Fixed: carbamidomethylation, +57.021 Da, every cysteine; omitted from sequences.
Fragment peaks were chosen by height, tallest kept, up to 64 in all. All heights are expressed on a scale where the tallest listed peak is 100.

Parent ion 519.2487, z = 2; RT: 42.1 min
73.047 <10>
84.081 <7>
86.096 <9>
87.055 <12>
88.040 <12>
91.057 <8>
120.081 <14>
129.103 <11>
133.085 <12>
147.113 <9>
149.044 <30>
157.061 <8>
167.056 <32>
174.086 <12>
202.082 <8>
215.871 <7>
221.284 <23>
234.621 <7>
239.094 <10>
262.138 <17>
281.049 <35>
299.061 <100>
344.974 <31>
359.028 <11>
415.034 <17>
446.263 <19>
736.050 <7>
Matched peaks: 147.113 y1, 262.138 y2, 446.263 y4, 202.082 b2, 129.103 y1-H2O, 87.055 a1, 174.086 a2, 84.081 immonium K-NH3, 86.096 immonium L/I, 88.040 immonium D, 120.081 immonium F
Ranking:
* NSDFQALDK	98%
PTMs: none
Chemical formula: C44H68N12O17
Monoisotopic mass: 1036.4825 Da

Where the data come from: Organisms in this study: Streptococcus pneumoniae TIGR4 and Streptococcus pneumoniae D39. Sample details: strain: D39; genotype: wild type; material: cell lysate; extract: size-exclusion fractions 4-5, >10 kDa, SDS-PAGE band. Digestion enzyme: trypsin. Recorded on Q Exactive HF.